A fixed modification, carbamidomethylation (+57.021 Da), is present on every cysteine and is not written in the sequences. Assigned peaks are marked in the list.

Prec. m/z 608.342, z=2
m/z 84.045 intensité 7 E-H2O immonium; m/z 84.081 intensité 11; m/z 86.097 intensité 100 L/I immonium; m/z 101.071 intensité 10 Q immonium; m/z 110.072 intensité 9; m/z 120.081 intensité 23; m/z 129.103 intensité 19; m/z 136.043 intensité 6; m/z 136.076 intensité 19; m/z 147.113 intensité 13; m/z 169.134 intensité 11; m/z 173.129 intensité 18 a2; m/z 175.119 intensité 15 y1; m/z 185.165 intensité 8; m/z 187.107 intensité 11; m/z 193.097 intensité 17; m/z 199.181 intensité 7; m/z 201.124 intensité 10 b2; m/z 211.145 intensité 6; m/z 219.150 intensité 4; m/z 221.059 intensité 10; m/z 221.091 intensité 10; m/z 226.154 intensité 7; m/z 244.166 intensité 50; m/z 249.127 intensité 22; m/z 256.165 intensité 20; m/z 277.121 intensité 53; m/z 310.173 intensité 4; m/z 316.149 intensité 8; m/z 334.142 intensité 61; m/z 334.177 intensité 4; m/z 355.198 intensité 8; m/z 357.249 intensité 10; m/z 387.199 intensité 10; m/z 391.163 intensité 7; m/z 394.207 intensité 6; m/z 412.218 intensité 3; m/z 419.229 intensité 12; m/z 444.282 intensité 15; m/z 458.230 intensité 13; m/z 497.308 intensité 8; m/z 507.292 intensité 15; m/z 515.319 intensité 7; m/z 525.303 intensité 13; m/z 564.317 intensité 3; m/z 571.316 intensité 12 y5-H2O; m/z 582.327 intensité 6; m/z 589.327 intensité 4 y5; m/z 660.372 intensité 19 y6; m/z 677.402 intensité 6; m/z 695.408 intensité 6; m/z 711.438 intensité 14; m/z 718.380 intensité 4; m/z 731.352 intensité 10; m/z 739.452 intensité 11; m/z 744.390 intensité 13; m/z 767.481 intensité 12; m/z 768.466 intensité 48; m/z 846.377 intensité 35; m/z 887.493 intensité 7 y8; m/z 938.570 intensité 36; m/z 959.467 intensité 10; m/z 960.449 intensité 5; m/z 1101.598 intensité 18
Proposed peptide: SLQNIATELAR - low
Measured neutral mass: 1214.669 Da

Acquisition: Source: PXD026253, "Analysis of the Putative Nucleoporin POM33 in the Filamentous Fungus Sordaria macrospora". Sample source (organism): Sordaria macrospora. Sample conditions: material: mycelium; medium: biomalt maize medium (BMM), liquid; time: 3 days growth; extract: anti-TagRFP-T pulldown, in-gel tryptic digest. Digestion of the proteins employed trypsin. The instrument used was Q Exactive HF. The peak lists were processed by MaxQuant, which moves fragments of known charge to their 1+ m/z.